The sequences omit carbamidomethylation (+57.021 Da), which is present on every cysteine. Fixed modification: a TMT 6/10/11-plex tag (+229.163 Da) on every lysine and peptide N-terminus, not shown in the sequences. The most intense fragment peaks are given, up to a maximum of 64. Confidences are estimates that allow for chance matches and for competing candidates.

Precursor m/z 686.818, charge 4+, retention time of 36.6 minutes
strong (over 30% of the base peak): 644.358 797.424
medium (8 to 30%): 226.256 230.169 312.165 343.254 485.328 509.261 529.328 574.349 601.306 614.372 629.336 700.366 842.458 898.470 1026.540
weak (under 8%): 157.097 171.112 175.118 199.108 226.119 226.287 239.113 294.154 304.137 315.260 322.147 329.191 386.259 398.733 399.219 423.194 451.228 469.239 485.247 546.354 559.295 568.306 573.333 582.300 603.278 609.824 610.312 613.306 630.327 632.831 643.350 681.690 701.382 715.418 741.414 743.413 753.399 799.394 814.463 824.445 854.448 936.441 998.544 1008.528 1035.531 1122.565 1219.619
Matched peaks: 175.118 (y1 +R) | 485.247 (y3 +YF) | 613.306 (y4 +Q) | 799.394 (y5 +W) | 936.441 (y6 +H) | 386.259 (b2 +VG) | 485.328 (b3 +V) | 614.372 (b4 +E) | 743.413 (b5 +E) | 715.418 (a5) | 230.169 (tag ion)
Top hit: VGVEEPSEEDQNEHHWQYFR, probable, 90%
Modifications: only the fixed ones | Calculated mass: 2743.2466 Da | Explained intensity: 12% | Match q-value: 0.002 | Protein match: Sodium/hydrogen exchanger 7 (SLC9A7, Q96T83) | Organism: Homo sapiens | Measured neutral mass: 2743.243 Da

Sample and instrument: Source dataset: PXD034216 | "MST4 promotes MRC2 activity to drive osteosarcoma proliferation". In terms of species, the sample is from Homo sapiens. Cleaved with trypsin. Recorded with HCD fragmentation (instrument: Orbitrap Fusion).